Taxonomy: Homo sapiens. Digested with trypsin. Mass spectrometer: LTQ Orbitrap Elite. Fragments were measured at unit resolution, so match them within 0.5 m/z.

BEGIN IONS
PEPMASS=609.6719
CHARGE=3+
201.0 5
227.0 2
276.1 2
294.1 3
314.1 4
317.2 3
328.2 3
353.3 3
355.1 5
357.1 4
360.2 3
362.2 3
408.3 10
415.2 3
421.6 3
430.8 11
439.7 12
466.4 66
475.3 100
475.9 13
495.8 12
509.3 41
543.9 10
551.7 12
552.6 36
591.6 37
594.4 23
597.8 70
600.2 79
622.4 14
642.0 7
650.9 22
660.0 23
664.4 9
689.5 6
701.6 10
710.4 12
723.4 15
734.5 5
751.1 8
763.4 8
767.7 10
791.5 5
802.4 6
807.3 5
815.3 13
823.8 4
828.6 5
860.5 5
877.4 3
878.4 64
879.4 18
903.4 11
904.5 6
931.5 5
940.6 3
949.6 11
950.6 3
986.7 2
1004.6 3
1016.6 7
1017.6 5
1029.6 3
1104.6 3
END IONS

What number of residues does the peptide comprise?
16 residues in total.

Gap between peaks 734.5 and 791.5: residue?
For a gap of 57.0, the match is glycine (G), with residue mass 57.0.

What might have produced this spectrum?
LR(+6)LESEGSPETLTNLR(+6) (prob. 99%)

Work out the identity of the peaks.
362.2 y6^2; 408.3 y3; 430.8 b8-H2O^2; 439.7 b8^2; 466.4 y8-H2O^2; 475.3 y8^2; 509.3 y4; 543.9 b10-H2O^2; 552.6 b10^2; 594.4 b11-H2O^2; 622.4 y5; 650.9 b12-H2O^2; 660.0 b12^2; 701.6 b13-H2O^2; 710.4 b13^2; 723.4 y6; 734.5 b6; 763.4 a7; 767.7 b14^2 or y14-H2O^2; 791.5 b7; 860.5 b8-H2O; 878.4 b8; 879.4 b8 13C; 931.5 y8-H2O; 949.6 y8; 950.6 y8 13C; 1104.6 b10

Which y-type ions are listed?
y3, y4, y5, y6 and y8.

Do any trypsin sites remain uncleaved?
Count: 0.

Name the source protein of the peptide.
Very-long-chain (3R)-3-hydroxyacyl-CoA dehydratase 3 (HACD3, Q9P035), residues 131 to 146.